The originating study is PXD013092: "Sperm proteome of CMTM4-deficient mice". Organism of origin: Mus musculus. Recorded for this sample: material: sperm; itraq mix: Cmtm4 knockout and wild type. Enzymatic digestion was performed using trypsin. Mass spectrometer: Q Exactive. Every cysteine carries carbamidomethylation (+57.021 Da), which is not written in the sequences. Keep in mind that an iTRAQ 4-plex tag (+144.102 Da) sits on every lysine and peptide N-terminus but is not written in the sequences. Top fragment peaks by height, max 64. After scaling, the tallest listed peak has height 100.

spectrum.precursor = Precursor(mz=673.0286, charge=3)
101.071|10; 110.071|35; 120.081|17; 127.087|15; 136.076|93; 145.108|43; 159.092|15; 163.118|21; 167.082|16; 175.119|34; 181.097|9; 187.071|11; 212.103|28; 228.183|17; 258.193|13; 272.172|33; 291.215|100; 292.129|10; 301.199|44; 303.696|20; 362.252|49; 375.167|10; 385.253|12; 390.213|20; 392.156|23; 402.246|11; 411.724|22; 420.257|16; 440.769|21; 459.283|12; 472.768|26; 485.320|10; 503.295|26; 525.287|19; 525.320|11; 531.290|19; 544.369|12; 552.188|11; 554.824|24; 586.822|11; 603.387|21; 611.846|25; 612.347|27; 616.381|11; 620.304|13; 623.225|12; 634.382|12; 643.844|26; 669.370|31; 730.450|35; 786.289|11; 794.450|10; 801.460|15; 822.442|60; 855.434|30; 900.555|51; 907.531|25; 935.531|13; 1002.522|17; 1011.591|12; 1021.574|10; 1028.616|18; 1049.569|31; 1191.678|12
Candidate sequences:
1. RGYIMGINLGEGSYAK	99%
Monoisotopic mass: 2016.0706 Da; Share of listed intensity explained: 40%; Bonds covered: 10 of 15; Protein's organism: Mus musculus; Observed mass: 2016.064 Da
Peak annotations: 136.08: imm Y; 145.11: cleaved tag; 291.22: y1; 362.25: y2; 411.72: b6++; 525.29: b8++; 525.32: y3; 612.35: y4; 634.38: b4; 669.37: y5; 794.45: a6; 822.44: b6; 855.43: y7; 907.53: a7; 935.53: b7; 1021.57: a8; 1049.57: b8